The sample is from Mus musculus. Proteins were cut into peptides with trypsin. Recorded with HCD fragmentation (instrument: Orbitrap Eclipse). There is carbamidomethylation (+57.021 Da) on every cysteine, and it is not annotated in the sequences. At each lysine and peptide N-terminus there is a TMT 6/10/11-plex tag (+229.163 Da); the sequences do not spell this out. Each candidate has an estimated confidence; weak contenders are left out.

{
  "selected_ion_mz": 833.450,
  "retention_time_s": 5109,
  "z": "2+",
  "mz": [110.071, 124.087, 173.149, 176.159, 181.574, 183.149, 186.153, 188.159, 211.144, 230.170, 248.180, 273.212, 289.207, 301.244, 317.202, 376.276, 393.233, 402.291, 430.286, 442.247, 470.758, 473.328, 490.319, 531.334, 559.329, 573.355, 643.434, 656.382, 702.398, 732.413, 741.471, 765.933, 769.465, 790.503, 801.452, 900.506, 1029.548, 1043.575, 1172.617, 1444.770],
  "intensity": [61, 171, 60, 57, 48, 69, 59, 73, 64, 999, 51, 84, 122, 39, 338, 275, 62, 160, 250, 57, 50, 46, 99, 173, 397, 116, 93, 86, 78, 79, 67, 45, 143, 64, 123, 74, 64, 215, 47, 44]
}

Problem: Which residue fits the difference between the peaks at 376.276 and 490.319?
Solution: The spacing of 114.043 matches asparagine (N), whose residue mass is 114.043.

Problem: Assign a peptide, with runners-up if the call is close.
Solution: SLEPLMEM(ox)NK (very high, 99%)

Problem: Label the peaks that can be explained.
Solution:
mz,ion
183.149,internal PL-CO
211.144,internal PL
230.170,intact tag
289.207,a1+
317.202,b1+
376.276,y1+
402.291,a2+
430.286,b2+
490.319,y2+
531.334,a3+
559.329,b3+
573.355,y3-CH4SO+
656.382,b4+
702.398,y4-CH4SO+
741.471,a5+
769.465,b5+
801.452,parent-CH4SO++
900.506,b6+
1029.548,b7+
1043.575,y7-CH4SO+
1172.617,y8-CH4SO+

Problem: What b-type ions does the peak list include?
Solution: b1, b2, b3, b4, b5, b6 and b7.